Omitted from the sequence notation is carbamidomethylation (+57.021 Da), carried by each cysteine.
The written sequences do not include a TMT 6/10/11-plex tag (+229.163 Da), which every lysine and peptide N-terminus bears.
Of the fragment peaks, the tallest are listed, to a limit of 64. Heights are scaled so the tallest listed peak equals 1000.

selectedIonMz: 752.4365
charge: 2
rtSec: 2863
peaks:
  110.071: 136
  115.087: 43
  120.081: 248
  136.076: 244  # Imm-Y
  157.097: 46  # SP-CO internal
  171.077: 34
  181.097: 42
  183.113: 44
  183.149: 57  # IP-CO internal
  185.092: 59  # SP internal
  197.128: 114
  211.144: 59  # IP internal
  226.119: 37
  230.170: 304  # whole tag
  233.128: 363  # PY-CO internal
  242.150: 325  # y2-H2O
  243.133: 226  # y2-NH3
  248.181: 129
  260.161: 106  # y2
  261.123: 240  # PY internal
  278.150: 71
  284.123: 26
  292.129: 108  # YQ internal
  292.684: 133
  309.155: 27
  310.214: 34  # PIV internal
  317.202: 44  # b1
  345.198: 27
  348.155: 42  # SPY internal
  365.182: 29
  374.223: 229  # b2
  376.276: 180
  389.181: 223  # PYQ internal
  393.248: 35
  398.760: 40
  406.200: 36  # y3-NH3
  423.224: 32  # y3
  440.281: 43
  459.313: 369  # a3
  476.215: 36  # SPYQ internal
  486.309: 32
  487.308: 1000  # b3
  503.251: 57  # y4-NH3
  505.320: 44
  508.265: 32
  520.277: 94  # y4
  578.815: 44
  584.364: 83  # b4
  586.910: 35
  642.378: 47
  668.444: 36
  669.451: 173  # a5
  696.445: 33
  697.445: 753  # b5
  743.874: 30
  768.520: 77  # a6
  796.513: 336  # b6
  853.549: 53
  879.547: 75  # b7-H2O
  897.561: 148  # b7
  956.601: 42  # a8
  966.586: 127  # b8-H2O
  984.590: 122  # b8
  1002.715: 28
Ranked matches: {"SGIPIVTSPYQI": "99%"}
PTMs: only the fixed ones; Formula: C67[13C]4H115N14[15N]O20; Monoisotopic mass: 1502.8547 Da; Cleavages seen: 10 of 11; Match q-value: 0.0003; Protein: Complement C3 (C3, P01024); Location: 344-355; Measured neutral mass: 1502.858 Da; Specificity: one end was not made by the enzyme; Order taken from the database: Q11-I12

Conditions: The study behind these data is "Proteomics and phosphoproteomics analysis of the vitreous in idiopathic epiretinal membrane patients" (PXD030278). The sample originates from Homo sapiens. The study characterizes the vitreous proteome and phosphoproteome of patients with idiopathic epiretinal membrane, compared with patients with idiopathic macular hole as controls, to find fibrosis-related biomarkers and therapeutic targets. Samples were TMT-labelled and pooled, with parallel reaction monitoring used for verification. Conditions of this sample: material: vitreous humor. Protein cleavage by trypsin. Note that the data were acquired on Orbitrap Exploris 480 with HCD fragmentation.